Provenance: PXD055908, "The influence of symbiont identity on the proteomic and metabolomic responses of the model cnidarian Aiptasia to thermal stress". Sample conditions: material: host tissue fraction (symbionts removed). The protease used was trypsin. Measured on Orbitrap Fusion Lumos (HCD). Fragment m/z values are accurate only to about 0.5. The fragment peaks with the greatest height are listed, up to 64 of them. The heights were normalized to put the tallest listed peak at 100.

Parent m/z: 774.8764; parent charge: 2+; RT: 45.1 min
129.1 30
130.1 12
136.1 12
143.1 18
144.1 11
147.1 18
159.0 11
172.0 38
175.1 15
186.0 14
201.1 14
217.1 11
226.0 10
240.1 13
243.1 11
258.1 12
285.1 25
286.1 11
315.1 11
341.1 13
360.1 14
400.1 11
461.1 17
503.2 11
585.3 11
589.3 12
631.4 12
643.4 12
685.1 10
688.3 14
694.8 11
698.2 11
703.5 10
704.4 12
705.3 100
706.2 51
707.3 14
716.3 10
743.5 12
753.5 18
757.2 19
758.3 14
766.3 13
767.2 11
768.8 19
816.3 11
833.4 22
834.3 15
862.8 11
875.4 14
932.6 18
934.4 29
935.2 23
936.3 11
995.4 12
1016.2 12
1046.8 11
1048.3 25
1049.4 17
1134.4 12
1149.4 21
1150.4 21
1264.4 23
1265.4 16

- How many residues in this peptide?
  Residues: 14.

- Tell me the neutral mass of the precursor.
  First m/z − 1.00728, then × 2: 1547.738 Da.

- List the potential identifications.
  NGLDTNTQPFTANR [confident, 99%]

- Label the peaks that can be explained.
  705.3  y6
706.2  y6 iso1
172.0  b2
934.4  y8
1048.3  y9
285.1  b3
1264.4  y11
833.4  y7
1149.4  y10
461.1  y4
1049.4  y9 iso1
1265.4  y11 iso1
834.3  y7 iso1
175.1  y1
688.3  y6-NH3 or a7
360.1  y3
400.1  b4
816.3  y7-NH3 or a8
698.2  b7-H2O
716.3  b7

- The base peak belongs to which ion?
  Identity of m/z 705.3: y6 - the last 6 residues (PFTANR), charge 1+.

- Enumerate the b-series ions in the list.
  b2, b3, b4 and b7.

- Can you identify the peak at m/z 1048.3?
  The m/z 1048.3 peak is y9, meaning the last 9 residues (NTQPFTANR), charge 1+.